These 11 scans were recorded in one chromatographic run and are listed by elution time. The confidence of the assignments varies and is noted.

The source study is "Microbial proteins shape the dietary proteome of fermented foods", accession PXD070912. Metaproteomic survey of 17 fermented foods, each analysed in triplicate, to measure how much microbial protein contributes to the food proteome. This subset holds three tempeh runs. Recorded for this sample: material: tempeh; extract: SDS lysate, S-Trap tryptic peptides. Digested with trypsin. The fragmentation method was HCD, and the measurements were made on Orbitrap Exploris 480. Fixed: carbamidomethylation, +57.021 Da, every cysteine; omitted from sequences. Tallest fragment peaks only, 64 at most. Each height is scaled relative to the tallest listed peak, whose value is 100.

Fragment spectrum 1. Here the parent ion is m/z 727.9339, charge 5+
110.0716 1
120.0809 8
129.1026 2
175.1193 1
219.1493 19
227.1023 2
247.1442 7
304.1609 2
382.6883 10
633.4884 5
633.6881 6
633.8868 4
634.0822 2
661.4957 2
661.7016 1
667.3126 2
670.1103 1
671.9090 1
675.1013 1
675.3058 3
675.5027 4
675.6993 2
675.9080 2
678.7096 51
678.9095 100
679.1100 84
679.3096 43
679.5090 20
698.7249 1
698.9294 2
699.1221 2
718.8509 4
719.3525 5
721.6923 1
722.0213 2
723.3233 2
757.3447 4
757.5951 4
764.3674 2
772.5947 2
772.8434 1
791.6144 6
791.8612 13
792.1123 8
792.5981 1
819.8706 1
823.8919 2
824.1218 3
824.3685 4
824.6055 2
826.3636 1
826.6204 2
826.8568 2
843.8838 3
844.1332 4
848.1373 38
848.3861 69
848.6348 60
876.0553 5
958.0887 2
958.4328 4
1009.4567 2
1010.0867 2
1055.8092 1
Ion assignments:
110.0716  imm. H
120.0809  imm. F
175.1193  y1
219.1493  a2
247.1442  b2
304.1609  y2
382.6883  y6(2+)
667.3126  b6
678.7096  y27(5+)
678.9095  y27(5+) iso1
679.1100  y27(5+) iso2
679.3096  y27(5+) iso3
764.3674  y6
958.0887  b23(3+)
1009.4567  y24(3+)
Suggested sequence: FVPEHGEQQHEEEEREREHPQPHPPHEER
ID confidence: about even, 60%

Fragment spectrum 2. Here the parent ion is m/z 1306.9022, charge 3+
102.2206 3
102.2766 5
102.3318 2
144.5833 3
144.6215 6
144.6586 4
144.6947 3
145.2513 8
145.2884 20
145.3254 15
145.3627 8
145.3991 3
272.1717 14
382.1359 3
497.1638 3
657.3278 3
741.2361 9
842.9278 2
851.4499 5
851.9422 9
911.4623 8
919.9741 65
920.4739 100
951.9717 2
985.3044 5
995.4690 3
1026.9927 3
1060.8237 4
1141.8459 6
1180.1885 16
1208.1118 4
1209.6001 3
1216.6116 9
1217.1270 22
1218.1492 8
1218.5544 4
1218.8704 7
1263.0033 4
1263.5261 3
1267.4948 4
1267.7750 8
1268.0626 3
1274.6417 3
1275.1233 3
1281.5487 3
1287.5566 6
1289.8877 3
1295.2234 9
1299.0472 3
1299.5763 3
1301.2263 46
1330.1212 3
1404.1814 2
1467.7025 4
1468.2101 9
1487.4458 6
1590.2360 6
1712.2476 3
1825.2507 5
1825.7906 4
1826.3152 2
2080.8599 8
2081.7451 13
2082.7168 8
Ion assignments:
272.1717  y2
382.1359  b3
497.1638  b4
657.3278  y5
741.2361  b6
842.9278  y14-17(2+)
851.4499  y14(2+)
911.4623  y15-17(2+)
919.9741  y15(2+)
920.4739  y15(2+) iso1
985.3044  b8
1208.1118  y20-17(2+)
1216.6116  y20(2+)
1301.2263  precursor-17(3+)
1330.1212  y22-17(2+)
1467.7025  y24(2+)
1468.2101  y24(2+) iso1
1487.4458  b12
Suggested sequence: HEDDEDEDEEEDQPRPDHPPQRPSRPEQQEPR
ID confidence: highly likely, 90%

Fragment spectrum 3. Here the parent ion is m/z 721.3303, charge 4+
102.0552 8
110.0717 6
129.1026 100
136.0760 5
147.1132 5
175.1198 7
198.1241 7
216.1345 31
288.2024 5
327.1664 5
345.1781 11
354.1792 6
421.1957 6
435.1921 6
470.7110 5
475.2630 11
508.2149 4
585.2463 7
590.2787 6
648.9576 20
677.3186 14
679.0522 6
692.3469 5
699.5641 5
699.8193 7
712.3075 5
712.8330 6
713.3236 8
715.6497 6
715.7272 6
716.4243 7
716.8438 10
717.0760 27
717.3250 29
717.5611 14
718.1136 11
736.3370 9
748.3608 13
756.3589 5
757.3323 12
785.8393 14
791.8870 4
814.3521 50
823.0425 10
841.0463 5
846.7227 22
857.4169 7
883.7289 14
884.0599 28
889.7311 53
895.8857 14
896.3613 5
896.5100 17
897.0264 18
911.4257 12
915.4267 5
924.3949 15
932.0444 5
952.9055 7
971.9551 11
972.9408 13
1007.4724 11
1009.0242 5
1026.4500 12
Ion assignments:
102.0552  imm. E
110.0717  imm. H
136.0760  imm. Y
175.1198  y1
198.1241  b2-18
216.1345  b2
327.1664  b3-18
345.1781  b3
435.1921  b8(2+)
470.7110  b9(2+)
475.2630  y4
585.2463  b11(2+)
677.3186  y6
692.3469  y12(2+)
717.0760  precursor-17(4+)
717.3250  precursor-17(4+) iso1
748.3608  y7
823.0425  y22(3+)
846.7227  y23(3+)
857.4169  y15(2+)
889.7311  y24(3+)
911.4257  y8
971.9551  y17(2+)
1007.4724  y18(2+)
1026.4500  y9
Suggested sequence: SKEASNDHANDMAQKTKDYASDTAQR
ID confidence: almost certain, 99%

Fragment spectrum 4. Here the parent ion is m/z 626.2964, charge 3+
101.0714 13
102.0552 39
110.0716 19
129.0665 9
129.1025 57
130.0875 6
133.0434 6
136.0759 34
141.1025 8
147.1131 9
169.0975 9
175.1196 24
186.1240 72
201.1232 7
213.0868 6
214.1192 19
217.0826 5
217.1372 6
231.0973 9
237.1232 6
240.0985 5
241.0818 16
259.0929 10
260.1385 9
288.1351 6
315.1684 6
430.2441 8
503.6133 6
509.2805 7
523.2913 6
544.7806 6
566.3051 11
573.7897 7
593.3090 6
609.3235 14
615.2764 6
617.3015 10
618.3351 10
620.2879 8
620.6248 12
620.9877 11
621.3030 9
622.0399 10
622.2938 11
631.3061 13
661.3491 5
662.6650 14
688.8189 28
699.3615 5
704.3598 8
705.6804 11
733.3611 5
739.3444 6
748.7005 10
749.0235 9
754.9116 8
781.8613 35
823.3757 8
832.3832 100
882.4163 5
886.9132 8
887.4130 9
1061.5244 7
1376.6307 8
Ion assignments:
102.0552  imm. E
175.1196  y1
186.1240  a2
201.1232  int VT
214.1192  b2
231.0973  int EE-28
241.0818  int EE-18
259.0929  int EE
260.1385  int TW-28
288.1351  int TW
315.1684  b3
620.2879  precursor-18(3+)
620.6248  precursor-17(3+)
631.3061  y10(2+)
688.8189  y11(2+)
781.8613  y12(2+)
823.3757  y13-18(2+)
832.3832  y13(2+)
1061.5244  y8
1376.6307  y11
Suggested sequence: NVTWDAEEEEENKKR
ID confidence: highly likely, 90%

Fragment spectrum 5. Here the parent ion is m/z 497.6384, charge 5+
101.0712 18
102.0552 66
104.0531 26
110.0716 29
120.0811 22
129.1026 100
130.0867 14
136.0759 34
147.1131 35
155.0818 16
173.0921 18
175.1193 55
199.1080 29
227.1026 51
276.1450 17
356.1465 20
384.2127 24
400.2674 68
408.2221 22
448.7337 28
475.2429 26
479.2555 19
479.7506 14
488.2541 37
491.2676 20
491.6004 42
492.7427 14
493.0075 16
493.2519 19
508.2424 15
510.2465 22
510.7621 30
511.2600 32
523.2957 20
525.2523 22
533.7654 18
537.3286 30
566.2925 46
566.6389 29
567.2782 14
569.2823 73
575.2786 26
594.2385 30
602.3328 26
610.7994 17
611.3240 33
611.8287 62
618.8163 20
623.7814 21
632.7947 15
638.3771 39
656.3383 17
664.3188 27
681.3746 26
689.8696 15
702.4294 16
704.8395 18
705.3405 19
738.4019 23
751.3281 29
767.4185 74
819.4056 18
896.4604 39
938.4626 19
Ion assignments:
102.0552  imm. E
104.0531  imm. M
129.1026  y1-18
130.0867  y1-17
147.1131  y1
475.2429  y9(2+)
510.7621  y10(2+)
511.2600  y10(2+) iso1
575.2786  y11(2+)
610.7994  y12(2+)
623.7814  b11-18(2+)
632.7947  b11(2+)
Suggested sequence: KEETKEMASETAEATANKAGEMK
ID confidence: about even, 60%

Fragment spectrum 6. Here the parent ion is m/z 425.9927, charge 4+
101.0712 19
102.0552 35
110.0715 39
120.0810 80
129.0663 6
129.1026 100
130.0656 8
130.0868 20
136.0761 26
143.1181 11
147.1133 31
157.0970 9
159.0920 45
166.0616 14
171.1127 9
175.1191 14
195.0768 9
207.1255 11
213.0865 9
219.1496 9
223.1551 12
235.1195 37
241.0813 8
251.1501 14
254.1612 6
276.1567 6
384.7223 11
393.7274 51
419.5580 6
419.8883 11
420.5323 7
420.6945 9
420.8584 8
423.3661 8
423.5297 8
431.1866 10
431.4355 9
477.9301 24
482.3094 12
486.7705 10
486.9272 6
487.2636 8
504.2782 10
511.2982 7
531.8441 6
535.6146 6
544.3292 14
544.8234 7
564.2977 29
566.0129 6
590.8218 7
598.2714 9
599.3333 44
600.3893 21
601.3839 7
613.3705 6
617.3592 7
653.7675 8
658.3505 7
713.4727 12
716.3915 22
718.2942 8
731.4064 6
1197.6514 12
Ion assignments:
101.0712  imm. Q
110.0715  imm. H
129.1026  y1-18
130.0868  y1-17
143.1181  a2
147.1133  y1
171.1127  b2
477.9301  y12(3+)
504.2782  y4
590.8218  b11-17(2+)
599.3333  b11(2+)
617.3592  y5
716.3915  y12(2+)
731.4064  y6
Suggested sequence: LGVPHPLQQNLNKDK
ID confidence: highly likely, 90%

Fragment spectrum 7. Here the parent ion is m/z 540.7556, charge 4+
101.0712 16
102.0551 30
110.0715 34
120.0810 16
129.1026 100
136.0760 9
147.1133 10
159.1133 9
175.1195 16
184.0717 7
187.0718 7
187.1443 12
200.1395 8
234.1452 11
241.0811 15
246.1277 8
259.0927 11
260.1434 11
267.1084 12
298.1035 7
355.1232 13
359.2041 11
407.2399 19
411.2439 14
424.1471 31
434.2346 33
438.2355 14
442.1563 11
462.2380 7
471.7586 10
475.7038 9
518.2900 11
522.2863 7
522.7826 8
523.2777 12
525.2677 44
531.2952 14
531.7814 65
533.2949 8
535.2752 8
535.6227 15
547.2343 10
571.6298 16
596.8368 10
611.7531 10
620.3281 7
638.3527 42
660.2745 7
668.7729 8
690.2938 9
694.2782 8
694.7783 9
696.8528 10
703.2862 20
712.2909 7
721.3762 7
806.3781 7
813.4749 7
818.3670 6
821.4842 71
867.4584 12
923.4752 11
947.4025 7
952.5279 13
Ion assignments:
101.0712  a1
102.0551  imm. E
110.0715  imm. H
120.0810  imm. F
129.1026  y1-18
147.1133  y1
234.1452  y2
438.2355  y4
525.2677  y5
547.2343  b9(2+)
611.7531  b10(2+)
620.3281  y6-18
638.3527  y6
660.2745  b12-17(2+)
668.7729  b12(2+)
690.2938  b6-17
703.2862  b13-18(2+)
712.2909  b13(2+)
818.3670  b15(2+)
947.4025  b8-17
Suggested sequence: QGQHQQQEEEGGSVLSGFSK
ID confidence: highly likely, 90%

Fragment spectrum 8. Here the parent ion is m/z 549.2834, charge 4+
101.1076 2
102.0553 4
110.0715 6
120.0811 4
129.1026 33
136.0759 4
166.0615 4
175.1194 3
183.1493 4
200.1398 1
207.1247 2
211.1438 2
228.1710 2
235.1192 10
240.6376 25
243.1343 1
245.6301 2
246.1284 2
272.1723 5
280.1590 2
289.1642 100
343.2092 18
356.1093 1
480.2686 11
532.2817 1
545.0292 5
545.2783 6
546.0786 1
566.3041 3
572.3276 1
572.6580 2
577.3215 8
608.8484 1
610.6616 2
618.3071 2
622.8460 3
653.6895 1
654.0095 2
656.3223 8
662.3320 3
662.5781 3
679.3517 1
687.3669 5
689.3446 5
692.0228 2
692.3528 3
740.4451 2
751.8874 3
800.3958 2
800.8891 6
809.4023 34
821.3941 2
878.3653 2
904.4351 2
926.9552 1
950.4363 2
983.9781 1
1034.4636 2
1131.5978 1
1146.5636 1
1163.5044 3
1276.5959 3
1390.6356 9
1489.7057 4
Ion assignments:
101.1076  a1
102.0553  imm. E
110.0715  imm. H
136.0759  imm. Y
175.1194  y1
207.1247  int PH-28
211.1438  b2-17
228.1710  b2
235.1192  int PH
240.6376  y4(2+)
243.1343  int LE
272.1723  y2
289.1642  y5(2+)
343.2092  y3
480.2686  y4
545.0292  precursor-17(4+)
545.2783  precursor-17(4+) iso1
566.3041  b9(2+)
577.3215  y5
618.3071  y15(3+)
622.8460  b10(2+)
656.3223  y16(3+)
687.3669  b11(2+)
689.3446  y17(3+)
692.3528  y6
740.4451  b6
751.8874  b12(2+)
800.3958  b13-18(2+)
800.8891  b13-17(2+)
809.4023  b13(2+)
821.3941  y7
926.9552  y15(2+)
950.4363  y8
983.9781  y16(2+)
1131.5978  b9
Suggested sequence: KVNLERPMYLEEDPHAPR
ID confidence: almost certain, 99%

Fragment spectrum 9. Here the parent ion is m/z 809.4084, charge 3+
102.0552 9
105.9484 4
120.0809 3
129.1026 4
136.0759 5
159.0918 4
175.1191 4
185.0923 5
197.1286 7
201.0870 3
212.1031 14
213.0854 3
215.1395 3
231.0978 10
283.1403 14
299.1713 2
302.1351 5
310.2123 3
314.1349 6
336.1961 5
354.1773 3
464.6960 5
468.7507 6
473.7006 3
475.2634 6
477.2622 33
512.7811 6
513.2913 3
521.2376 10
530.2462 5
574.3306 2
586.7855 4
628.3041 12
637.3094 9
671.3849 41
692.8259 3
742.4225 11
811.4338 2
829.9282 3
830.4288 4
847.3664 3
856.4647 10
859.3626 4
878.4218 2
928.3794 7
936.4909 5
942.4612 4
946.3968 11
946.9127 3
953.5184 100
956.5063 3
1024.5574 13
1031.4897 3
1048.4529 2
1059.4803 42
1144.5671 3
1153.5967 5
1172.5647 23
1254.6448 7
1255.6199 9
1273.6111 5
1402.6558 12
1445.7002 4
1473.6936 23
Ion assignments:
102.0552  imm. E
175.1191  y1
185.0923  b2
197.1286  int PV
201.0870  int AE
212.1031  int PN
213.0854  int TE-18
215.1395  int IT
231.0978  int TE
283.1403  int APN
302.1351  int TEA
314.1349  b3
336.1961  y6(2+)
354.1773  int APNA
464.6960  b8-18(2+)
468.7507  y9-17(2+)
473.7006  b8(2+)
475.2634  y4
477.2622  y9(2+)
512.7811  y10(2+)
521.2376  b9-18(2+)
530.2462  b9(2+)
574.3306  y5
586.7855  b10(2+)
628.3041  b11-18(2+)
637.3094  b11(2+)
671.3849  y6
692.8259  b12-18(2+)
742.4225  y7
856.4647  y8
859.3626  b7
878.4218  b16(2+)
928.3794  b8-18
936.4909  y9-17
946.3968  b8
953.5184  y9
1024.5574  y10
1031.4897  a9
1059.4803  b9
1144.5671  a10
1153.5967  y11
1172.5647  b10
1254.6448  y12
1273.6111  b11
1402.6558  b12
1445.7002  a13
1473.6936  b13
Suggested sequence: [+42.0106]-AAEMERESLITEAPNAPVTAQR
ID confidence: almost certain, 99%

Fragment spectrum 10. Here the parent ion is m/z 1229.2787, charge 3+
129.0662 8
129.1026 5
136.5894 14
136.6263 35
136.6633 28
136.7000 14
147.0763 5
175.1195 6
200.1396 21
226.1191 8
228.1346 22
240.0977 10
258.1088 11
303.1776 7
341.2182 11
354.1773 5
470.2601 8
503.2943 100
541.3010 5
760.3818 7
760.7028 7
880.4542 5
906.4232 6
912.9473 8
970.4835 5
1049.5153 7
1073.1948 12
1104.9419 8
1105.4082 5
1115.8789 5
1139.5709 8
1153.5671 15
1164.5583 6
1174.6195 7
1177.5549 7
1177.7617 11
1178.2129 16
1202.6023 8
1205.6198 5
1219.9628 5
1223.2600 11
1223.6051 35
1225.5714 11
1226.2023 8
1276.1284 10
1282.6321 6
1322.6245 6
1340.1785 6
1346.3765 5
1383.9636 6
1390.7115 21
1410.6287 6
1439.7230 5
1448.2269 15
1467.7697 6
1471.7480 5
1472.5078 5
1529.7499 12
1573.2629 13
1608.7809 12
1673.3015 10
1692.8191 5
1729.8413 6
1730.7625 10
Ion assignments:
175.1195  y1
200.1396  a2
228.1346  b2
303.1776  y2
341.2182  b3
470.2601  b4
541.3010  b5
906.4232  b8
1115.8789  y28(3+)
1153.5671  y29(3+)
1202.6023  y20(2+)
1223.2600  precursor-18(3+)
1223.6051  precursor-17(3+)
1276.1284  y21(2+)
1282.6321  b11
1340.1785  y22(2+)
1390.7115  y23(2+)
1448.2269  y24(2+)
1529.7499  y25(2+)
1573.2629  y26(2+)
1608.7809  y27(2+)
1673.3015  y28(2+)
1729.8413  y29(2+)
Suggested sequence: NILEASYDTKFEEINKVLFSREEGQQQGEQR
ID confidence: highly likely, 90%

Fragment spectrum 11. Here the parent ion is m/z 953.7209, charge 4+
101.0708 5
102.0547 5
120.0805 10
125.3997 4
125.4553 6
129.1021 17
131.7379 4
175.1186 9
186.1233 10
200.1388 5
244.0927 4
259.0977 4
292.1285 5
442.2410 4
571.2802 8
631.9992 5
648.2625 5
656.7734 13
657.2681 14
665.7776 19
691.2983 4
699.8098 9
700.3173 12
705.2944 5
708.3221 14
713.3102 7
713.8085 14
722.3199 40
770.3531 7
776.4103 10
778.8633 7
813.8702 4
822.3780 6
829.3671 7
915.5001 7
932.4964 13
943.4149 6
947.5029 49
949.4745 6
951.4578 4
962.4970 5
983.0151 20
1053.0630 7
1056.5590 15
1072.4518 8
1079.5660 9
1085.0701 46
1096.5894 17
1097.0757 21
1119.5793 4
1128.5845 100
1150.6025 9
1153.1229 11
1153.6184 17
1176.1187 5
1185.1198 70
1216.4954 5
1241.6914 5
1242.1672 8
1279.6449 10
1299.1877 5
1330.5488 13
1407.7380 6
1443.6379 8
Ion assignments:
101.0708  imm. Q
102.0547  imm. E
120.0805  imm. F
175.1186  y1
186.1233  b2
244.0927  int EN
292.1285  int SGF
442.2410  b4
571.2802  b5
631.9992  y16(3+)
656.7734  b12-18(2+)
657.2681  b12-17(2+)
665.7776  b12(2+)
713.3102  b13-18(2+)
713.8085  b13-17(2+)
722.3199  b13(2+)
770.3531  b14-17(2+)
776.4103  y6
778.8633  b14(2+)
813.8702  b15-17(2+)
822.3780  b15(2+)
829.3671  b7
915.5001  y16-64(2+)
932.4964  y8
943.4149  b8
947.5029  y16(2+)
983.0151  y17(2+)
1053.0630  y19-64(2+)
1056.5590  y18(2+)
1072.4518  b9
1079.5660  y9
1085.0701  y19(2+)
1119.5793  y20-18(2+)
1128.5845  y20(2+)
1150.6025  y10
1153.1229  y21-64(2+)
1153.6184  y21-64(2+) iso1
1176.1187  y21-18(2+)
1185.1198  y21(2+)
1216.4954  b11
1279.6449  y11
1330.5488  b12
1407.7380  y12
1443.6379  b13
Suggested sequence: GKQQEEENEGSNILSGFAPEFLKEAFGVNM[+15.9949]QIVR
ID confidence: almost certain, 99%